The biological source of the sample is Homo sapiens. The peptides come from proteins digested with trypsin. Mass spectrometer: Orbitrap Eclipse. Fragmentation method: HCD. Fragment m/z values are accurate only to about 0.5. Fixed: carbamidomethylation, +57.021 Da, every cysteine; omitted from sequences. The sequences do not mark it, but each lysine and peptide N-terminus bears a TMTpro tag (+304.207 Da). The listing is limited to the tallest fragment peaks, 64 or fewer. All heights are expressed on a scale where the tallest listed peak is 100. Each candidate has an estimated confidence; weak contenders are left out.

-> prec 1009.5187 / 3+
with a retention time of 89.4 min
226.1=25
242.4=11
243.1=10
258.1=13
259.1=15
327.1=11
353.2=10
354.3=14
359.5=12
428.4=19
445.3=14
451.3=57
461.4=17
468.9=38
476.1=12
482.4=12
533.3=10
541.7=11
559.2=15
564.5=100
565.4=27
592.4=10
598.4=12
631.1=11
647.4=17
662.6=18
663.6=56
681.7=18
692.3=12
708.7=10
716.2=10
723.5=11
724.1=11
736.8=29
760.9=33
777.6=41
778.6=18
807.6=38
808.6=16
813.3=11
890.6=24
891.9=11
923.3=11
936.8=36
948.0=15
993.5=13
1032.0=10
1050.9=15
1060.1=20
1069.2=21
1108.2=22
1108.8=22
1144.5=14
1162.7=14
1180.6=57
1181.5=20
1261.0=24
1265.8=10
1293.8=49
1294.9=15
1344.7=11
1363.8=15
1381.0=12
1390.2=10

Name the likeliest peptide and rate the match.
DSTQAEEDLSEQEQNQLNVLK
Match probability: 0.99

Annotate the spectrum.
{"y2": 564.5, "y1": 451.3, "b8": 1180.6, "y3": 663.6, "b9": 1293.8, "y4": 777.6, "b6(2+)": 468.9, "b5": 807.6, "b6": 936.8, "y2 13C": 565.4, "y8 or y19(2+)": 1261.0, "y5": 890.6, "b16(2+)": 1069.2, "b16-18(2+)": 1060.1, "b8 13C": 1181.5, "y4 13C": 778.6, "b5 13C": 808.6, "b9 13C": 1294.9, "b14(2+)": 948.0, "b8-18": 1162.7, "y8(2+)": 631.1}

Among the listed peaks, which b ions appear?
b5, b6, b8, b9, b14 and b16.

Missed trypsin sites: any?
None were missed.